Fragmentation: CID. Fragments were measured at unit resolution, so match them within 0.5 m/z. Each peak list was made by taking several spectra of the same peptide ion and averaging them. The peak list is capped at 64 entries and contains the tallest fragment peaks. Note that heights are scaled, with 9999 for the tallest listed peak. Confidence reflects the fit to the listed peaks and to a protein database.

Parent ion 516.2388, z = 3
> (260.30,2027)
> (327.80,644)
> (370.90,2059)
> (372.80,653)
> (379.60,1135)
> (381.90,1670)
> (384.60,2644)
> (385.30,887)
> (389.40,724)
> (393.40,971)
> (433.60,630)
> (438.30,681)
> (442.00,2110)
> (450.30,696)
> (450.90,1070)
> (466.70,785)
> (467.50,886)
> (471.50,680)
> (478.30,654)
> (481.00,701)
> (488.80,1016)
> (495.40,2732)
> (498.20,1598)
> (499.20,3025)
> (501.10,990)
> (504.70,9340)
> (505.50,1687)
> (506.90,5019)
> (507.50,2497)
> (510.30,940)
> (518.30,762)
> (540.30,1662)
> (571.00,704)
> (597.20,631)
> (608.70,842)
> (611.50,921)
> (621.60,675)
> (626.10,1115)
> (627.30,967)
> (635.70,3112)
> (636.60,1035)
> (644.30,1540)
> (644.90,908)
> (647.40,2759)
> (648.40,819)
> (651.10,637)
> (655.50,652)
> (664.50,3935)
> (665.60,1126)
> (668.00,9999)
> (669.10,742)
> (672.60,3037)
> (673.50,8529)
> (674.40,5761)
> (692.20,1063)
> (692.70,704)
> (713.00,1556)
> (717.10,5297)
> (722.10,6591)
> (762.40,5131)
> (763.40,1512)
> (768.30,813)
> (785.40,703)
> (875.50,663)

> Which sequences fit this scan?
1. NSEHFGLDEEELK (almost certain)

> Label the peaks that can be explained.
y2 +LK 260.30, y3 +E 389.40, y4 +E 518.30, y5 +E 647.40, y6 +D 762.40, y6^2 381.90, y7 +L 875.50, y7^2 438.30, y9^2 +FG 540.30, y11^2 +EH 673.50, y12^2 +S 717.10, b7 785.40, b7^2 393.40, b8^2 +D 450.90, b11^2 +EEE 644.30, y6-H2O^2 372.80, b4-H2O 450.30, b6-H2O^2 327.80, b8-H2O^2 442.00, y5+i 648.40, y6+i 763.40